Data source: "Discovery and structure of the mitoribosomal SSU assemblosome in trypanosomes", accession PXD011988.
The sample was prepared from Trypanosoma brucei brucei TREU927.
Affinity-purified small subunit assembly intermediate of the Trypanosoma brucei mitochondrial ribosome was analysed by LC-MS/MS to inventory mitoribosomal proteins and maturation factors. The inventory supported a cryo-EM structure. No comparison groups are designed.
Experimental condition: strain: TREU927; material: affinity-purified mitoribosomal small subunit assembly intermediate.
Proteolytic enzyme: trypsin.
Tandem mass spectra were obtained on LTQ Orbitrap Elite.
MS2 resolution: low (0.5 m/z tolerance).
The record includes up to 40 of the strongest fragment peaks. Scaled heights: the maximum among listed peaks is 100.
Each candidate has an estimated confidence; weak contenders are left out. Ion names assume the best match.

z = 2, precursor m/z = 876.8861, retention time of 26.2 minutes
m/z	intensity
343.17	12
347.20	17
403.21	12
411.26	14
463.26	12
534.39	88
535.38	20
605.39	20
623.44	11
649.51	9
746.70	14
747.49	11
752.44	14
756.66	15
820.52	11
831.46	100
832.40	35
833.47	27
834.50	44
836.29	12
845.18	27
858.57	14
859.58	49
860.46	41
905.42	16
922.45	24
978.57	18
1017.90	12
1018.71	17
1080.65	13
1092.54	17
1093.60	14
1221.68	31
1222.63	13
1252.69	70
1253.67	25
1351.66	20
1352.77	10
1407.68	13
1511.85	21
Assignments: 463.26 (y3 +QC[Carbamidomethyl]R) | 534.39 (y4 +A) | 605.39 (y5 +A) | 831.46 (y7 +PE) | 978.57 (y8 +M[Oxidation]) | 1092.54 (y9 +N) | 1221.68 (y10 +E) | 820.52 (y14^2) | 922.45 (b8) | 905.42 (b8-NH3) | 535.38 (y4 13C) | 832.40 (y7 13C) | 1093.60 (y9 13C) | 1222.63 (y10 13C)
Putative peptide: LFDGVENM[Oxidation]PEAAQC[Carbamidomethyl]R (secure, 99%)
PTMs: oxidation on M8 and carbamidomethylation on C14; Formula: C72H113N21O26S2; Monoisotopic mass: 1751.7607 Da; Error: -1.7 ppm; Cleavages seen: 8 of 14; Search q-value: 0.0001; Organism: Trypanosoma brucei